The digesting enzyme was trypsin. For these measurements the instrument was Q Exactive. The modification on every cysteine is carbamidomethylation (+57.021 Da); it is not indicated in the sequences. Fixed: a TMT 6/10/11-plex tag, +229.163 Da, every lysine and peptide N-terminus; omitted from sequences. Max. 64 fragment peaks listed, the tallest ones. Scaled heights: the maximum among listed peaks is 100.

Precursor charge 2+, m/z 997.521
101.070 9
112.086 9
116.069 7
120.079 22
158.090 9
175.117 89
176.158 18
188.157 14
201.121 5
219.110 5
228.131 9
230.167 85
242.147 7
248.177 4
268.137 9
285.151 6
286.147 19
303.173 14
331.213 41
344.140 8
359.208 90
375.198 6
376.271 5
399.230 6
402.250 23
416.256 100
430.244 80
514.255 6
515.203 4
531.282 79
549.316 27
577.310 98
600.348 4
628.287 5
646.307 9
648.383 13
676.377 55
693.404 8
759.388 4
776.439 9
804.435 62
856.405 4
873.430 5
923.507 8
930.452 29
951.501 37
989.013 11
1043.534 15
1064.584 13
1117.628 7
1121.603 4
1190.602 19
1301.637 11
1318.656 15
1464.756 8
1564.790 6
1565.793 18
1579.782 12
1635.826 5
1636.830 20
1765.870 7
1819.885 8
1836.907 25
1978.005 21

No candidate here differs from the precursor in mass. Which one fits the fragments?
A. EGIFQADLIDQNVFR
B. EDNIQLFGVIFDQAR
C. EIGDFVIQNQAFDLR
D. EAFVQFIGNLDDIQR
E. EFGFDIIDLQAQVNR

Answer: D
In terms of matched b and y ions, the counts are 7 for A, 3 for B, 3 for C, 21 for D and 3 for E.

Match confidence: 99%
Fragment matches:
- 175.117: y1+
- 303.173: y2+
- 416.256: y3+
- 531.282: y4+
- 646.307: y5+
- 759.388: y6+
- 873.430: y7+
- 930.452: y8+
- 1043.534: y9+
- 1190.602: y10+
- 1318.656: y11+
- 1564.790: y13+
- 1635.826: y14+
- 359.208: b1+
- 430.244: b2+
- 577.310: b3+
- 676.377: b4+
- 804.435: b5+
- 951.501: b6+
- 1064.584: b7+
- 1121.603: b8+
- 158.090: y1-NH3+
- 286.147: y2-NH3+
- 399.230: y3-NH3+
- 514.255: y4-NH3+
- 856.405: y7-NH3+
- 1301.637: y11-NH3+
- 331.213: a1+
- 402.250: a2+
- 549.316: a3+
- 648.383: a4+
- 776.439: a5+
- 923.507: a6+
- 989.013: precursor-NH3++
- 219.110: AF internal
- 228.131: VQ internal
- 242.147: IQ internal
- 285.151: IGN internal
- 344.140: LDD internal
- 375.198: FVQ internal
- 101.070: imm Q
- 112.086: imm R-NH3
- 120.079: imm F
- 230.167: intact tag